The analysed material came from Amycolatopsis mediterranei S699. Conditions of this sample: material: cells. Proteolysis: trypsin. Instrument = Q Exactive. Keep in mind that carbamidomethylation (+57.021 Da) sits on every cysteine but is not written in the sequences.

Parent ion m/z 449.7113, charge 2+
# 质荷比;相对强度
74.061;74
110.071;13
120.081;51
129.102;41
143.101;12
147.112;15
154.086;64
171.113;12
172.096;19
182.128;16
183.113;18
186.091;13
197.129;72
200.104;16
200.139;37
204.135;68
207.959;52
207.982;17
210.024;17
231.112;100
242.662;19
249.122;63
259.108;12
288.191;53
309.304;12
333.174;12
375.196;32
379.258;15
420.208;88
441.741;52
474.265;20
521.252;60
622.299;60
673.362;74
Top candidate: EFTTSEGK
Confidence in the match: 99%
Alternatives: none in contention
Modified residues: none | Molecular formula: C38H59N9O16 | Theoretical neutral mass: 897.4080 Da | Mass error: +0.1 ppm | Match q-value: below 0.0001 | From protein: ATP synthase subunit alpha (atpA, A0A9R0P570) | Location: 510-517 | Observed mass: 897.408 Da | Residues the ladder does not order: E1-F2
Fragment ions: 74.06 -> imm T | 120.08 -> imm F | 129.10 -> y1-H2O | 147.11 -> y1 | 204.14 -> y2 | 249.12 -> a2 | 259.11 -> b2-H2O | 333.17 -> y3 | 420.21 -> y4 | 521.25 -> y5 | 622.30 -> y6